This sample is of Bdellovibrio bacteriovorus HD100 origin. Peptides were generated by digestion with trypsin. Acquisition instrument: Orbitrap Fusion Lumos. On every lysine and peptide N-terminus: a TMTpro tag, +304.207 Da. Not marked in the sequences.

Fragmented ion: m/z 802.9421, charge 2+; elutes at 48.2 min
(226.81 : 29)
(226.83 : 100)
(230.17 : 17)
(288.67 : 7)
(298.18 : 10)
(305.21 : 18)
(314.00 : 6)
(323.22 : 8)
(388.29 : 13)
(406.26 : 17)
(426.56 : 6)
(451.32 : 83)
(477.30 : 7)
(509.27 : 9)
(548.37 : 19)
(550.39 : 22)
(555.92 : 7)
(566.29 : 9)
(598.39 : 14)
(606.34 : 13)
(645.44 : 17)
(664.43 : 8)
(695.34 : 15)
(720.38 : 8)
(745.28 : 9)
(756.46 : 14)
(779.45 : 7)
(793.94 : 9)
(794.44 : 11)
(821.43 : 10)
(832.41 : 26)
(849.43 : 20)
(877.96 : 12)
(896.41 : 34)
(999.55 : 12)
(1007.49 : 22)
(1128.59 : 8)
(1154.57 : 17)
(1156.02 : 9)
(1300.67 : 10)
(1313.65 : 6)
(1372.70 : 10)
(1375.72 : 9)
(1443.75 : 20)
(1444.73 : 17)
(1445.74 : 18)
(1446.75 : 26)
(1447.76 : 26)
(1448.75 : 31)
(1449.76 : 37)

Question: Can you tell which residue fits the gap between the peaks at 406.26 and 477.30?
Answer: The two peaks differ by 71.04; this matches alanine (A), residue mass 71.04.

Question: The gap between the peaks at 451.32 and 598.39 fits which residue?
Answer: Observed 147.07, residue mass 147.07, matched to phenylalanine (F).

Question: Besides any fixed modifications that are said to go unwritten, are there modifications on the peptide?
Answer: Nope.

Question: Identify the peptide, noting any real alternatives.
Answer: TAENESAFK - very high, 99%

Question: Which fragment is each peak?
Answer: 305.21: whole tag, 406.26: b1, 451.32: y1, 477.30: b2, 598.39: y2, 606.34: b3, 720.38: b4, 756.46: y4, 793.94: precursor-H2O^2+, 794.44: precursor-NH3^2+, 849.43: b5, 999.55: y6, 1007.49: b7, 1128.59: y7, 1154.57: b8

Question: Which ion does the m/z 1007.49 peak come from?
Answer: The peak at m/z 1007.49 belongs to b7, i.e. the first 7 residues (TAENESA), charge 1+.

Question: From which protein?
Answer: Putative DNA alkylation repair enzyme (Bd1342, Q6MNB7), residues 6 to 14.